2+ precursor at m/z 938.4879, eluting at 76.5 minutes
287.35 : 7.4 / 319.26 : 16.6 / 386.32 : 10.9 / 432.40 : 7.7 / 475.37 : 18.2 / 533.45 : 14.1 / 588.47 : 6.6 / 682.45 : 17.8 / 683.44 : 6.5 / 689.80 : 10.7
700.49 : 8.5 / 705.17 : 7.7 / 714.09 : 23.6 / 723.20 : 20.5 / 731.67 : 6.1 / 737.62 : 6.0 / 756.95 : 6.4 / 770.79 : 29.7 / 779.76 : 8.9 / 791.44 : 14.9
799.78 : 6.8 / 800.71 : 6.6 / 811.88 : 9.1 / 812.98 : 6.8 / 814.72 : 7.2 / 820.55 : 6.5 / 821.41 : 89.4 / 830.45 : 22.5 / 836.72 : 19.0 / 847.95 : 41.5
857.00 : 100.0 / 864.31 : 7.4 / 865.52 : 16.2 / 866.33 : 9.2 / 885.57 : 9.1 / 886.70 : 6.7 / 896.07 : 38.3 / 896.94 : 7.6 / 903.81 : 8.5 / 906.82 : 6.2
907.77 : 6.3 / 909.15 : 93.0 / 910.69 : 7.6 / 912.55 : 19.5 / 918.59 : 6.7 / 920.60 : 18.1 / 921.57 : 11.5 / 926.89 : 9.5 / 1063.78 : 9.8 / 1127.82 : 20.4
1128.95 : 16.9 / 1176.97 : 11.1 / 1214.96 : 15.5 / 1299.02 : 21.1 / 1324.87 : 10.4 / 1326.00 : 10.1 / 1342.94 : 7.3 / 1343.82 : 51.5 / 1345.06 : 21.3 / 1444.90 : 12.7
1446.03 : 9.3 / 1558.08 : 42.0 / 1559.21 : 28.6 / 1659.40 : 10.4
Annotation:
319.26	y3
432.40	y4
533.45	y5
820.55	y8
1063.78	y10
1176.97	y11
287.35	b2
386.32	b3
700.49	b6
1127.82	b10
1214.96	b11
1343.82	b12
1444.90	b13
723.20	b13(2+)
1558.08	b14
779.76	b14(2+)
731.67	y7-18
682.45	b6-18
910.69	b8-18
1128.95	b10+i
1446.03	b13+i
1559.21	b14+i
Proposed peptides: {"(+57.02)-TQVQSVIDKASETLTAQ": 0.75}
Precursor neutral mass: 1874.961 Da

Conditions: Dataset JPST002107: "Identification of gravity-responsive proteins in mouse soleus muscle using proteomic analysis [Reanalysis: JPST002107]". The sample originates from Mus musculus. Cleavage enzyme: trypsin. Spectra from LTQ Orbitrap Elite. Fragments were measured at unit resolution, so match them within 0.5 m/z.